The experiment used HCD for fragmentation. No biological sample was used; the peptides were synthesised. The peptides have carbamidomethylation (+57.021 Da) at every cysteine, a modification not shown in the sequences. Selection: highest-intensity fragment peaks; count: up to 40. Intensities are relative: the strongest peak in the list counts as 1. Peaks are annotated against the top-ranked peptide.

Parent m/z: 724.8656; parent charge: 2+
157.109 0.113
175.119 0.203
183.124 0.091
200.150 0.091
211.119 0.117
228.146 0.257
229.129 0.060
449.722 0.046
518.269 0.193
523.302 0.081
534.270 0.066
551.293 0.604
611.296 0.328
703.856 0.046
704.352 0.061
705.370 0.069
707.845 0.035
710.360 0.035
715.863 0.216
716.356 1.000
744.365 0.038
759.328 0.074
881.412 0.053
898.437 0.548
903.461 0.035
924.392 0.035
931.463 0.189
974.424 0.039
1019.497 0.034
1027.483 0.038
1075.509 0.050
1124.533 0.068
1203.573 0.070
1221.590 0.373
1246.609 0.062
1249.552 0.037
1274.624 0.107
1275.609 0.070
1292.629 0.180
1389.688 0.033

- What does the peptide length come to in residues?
  The peptide is 14 residues long.

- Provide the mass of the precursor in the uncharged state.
  1447.717 Da, the result of (m/z minus 1.00728) times 2.

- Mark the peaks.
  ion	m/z
y1 +R	175.119
y5	518.269
y7 +PE	744.365
y9 +PG	898.437
y9²⁺	449.722
y10 +E	1027.483
y11 +P	1124.533
y12 +P	1221.590
y12²⁺	611.296
y13 +A	1292.629
b2 +RA	228.146
b5 +PPE	551.293
b7 +PG	705.370
b9 +PE	931.463
b11 +SG	1075.509
b12 +Q	1203.573
b13 +A	1274.624
y1-H2O	157.109
y2-NH3	229.129
y9-NH3	881.412
y13-NH3	1275.609
b2-NH3	211.119
b5-NH3	534.270
a2	200.150
a5	523.302
precursor-H2O²⁺	715.863
precursor-NH3²⁺	716.356

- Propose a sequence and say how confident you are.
  1. RAPPEPGPESGQAR (99%)

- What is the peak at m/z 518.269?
  The peak at m/z 518.269 is assigned to y5, which represents the last 5 residues (SGQAR), charge 1+.

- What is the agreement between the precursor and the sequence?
  The calculated value is m/z 724.8657, and the resulting error is -0.1 ppm.